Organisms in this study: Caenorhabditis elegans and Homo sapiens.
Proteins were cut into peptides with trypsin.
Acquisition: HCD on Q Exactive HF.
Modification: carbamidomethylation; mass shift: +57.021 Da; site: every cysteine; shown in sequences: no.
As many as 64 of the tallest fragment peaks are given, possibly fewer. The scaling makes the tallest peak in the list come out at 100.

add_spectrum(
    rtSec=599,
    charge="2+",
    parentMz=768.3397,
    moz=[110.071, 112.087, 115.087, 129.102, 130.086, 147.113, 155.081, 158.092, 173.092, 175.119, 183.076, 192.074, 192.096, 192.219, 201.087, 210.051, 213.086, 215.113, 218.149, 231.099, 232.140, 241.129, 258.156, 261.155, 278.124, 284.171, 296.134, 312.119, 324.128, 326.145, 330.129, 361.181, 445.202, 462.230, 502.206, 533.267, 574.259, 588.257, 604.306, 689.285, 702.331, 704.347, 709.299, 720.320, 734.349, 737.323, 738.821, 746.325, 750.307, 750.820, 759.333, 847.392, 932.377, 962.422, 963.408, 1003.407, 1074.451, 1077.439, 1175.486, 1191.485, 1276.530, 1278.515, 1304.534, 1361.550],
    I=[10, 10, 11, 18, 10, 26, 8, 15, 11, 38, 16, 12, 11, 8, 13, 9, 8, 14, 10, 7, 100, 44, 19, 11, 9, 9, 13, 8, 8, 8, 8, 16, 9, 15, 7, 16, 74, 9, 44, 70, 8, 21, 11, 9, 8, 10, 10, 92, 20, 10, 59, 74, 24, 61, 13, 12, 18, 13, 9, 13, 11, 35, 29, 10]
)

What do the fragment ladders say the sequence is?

With a charge of 2+, the precursor at m/z 768.3397 amounts to 1534.665 Da as a neutral molecule.

Starting from water plus a proton (19.018), the y series reads from the C-terminus:
y1 175.119: +156.101 = R
y2 232.140: +57.021 = G
y3 361.181: +129.041 = E
y4 462.230: +101.049 = T
y5 533.267: +71.037 = A
y6 604.306: +71.039 = A
y8 847.392: +243.086 = maybe D + Q, or E + N, or G + W; order not shown
y9 962.422: +115.030 = D
y10 1077.439: +115.017 = D
y11 1191.485: +114.046 = N
y12 1278.515: +87.030 = S
Last y ion to whole peptide (MH+): 257.16 = maybe E + K, or R + T; order not shown

b fragments, read from the N-terminus, starting with one proton (1.007):
b2 258.156: +257.149 = maybe E + K, or R + T; order not shown
b? 574.259: +316.103 = an open gap
b? 689.285: +115.026 = D
b? 932.377: +243.092 = maybe D + Q, or E + N, or G + W; order not shown
b? 1003.407: +71.030 = A
b? 1074.451: +71.044 = A
b? 1175.486: +101.035 = T
b? 1304.534: +129.048 = E
b? 1361.550: +57.016 = G
Subtract the last b ion from the whole peptide (MH+, less water): 156.11 = R

That gives <gap 257.149>SNDD<gap 243.092>AATEGR; these steps do not settle the rest.

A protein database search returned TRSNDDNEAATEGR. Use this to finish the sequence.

- TR: calculated 257.149, observed 257.149
- NE: calculated 243.086, observed 243.092
Peptide mass: 1534.661 Da (calculated).

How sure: very high, 99%
Annotated peaks: 232.140 (y2+) | 574.259 (b5+) | 847.392 (y8+) | 689.285 (b6+) | 962.422 (y9+) | 759.333 (prec-H2O++) | 241.129 (b2-NH3+) | 604.306 (y6+) | 175.119 (y1+) | 1278.515 (y12+) | 1304.534 (b12+) | 932.377 (b8+) | 258.156 (b2+) | 1074.451 (b10+) | 533.267 (y5+) | 183.076 (int(EA-H2O)) | 361.181 (y3+) | 462.230 (y4+) | 158.092 (y1-NH3+) | 215.113 (y2-NH3+) | 1191.485 (y11+) | 1077.439 (y10+) | 201.087 (int(EA)) | 1003.407 (b9+) | 709.299 (y13-NH3++) | 173.092 (int(AT)) | 112.087 (imm. R-NH3) | 1361.550 (b13+) | 588.257 (b11++) | 1175.486 (b11+) | 445.202 (y4-NH3+) | 155.081 (int(AT-H2O)) | 213.086 (int(TE-H2O)) | 502.206 (b9++) | 231.099 (int(TE))